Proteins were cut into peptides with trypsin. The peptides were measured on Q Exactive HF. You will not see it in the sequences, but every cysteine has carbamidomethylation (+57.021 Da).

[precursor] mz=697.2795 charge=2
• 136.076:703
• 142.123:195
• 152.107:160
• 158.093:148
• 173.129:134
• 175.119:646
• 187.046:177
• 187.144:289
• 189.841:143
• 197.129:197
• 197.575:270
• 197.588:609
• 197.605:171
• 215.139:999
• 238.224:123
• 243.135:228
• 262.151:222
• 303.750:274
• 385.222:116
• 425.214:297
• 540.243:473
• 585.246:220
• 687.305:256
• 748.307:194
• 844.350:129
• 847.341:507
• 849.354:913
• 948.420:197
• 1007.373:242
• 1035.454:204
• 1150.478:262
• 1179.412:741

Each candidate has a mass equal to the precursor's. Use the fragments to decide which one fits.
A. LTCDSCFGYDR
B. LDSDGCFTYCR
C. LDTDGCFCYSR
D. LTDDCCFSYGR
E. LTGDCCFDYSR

It's E: LTGDCCFDYSR. Matched b and y ion counts: 3 for A, 1 for B, 4 for C, 3 for D and 9 for E.

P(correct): 0.99
Identified fragments:
imm Y: 136.076
y1-NH3: 158.093
y1: 175.119
a2: 187.144
b2-H2O: 197.129
b2: 215.139
y2: 262.151
y3: 425.214
y4: 540.243
y5: 687.305
y6: 847.341
y7: 1007.373
y9: 1179.412
Likely interfering peptide: LEDSVTYYCSR/2 at m/z 696.81, with b2 243.135, y4 585.246, y5 748.307, y6 849.354, y7 948.420, y8 1035.454, y9 1150.478